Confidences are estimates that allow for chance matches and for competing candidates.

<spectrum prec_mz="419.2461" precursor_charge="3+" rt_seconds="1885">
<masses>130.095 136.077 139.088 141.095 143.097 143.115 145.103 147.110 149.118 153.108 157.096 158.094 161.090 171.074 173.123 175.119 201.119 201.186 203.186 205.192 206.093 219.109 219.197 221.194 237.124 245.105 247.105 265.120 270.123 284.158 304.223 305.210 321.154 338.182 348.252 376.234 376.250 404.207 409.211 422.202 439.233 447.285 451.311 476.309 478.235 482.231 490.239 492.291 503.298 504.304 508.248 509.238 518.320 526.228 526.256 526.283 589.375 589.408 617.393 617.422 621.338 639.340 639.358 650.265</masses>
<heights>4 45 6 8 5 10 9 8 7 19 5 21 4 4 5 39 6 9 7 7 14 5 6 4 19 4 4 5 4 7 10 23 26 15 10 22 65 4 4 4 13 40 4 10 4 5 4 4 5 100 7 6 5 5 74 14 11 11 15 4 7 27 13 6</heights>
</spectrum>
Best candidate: [+304.2054]-AAGLLSTYR
Reliability: confident, 99%
Mods: an iTRAQ 8-plex tag on the N-terminus; Precursor mass error: -5.9 ppm; Share of listed intensity explained: 65%; Cleavages seen: 8 of 8; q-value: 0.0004; Source protein: Collagen type XV alpha 1 chain (COL15A1, A0ABI7WW93); Residues the ladder does not order: none
Assigned peaks:
175.119 → y1
338.182 → y2
439.233 → y3
526.256 → y4
639.340 → y5
376.250 → b1
447.285 → b2
504.304 → b3
617.393 → b4
158.094 → y1-NH3
321.154 → y2-NH3
422.202 → y3-NH3
508.248 → y4-H2O
509.238 → y4-NH3
621.338 → y5-H2O
348.252 → a1
476.309 → a3
237.124 → internal-TY-CO
247.105 → internal-TY-H2O
265.120 → internal-TY
136.077 → imm. Y
305.210 → whole tag

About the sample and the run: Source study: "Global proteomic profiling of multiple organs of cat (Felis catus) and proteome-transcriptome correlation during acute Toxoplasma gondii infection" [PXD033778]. The sample was sourced from Felis catus. Sample conditions: time: 7 days post-infection. Proteolytic enzyme: trypsin. Acquisition instrument: TripleTOF 5600.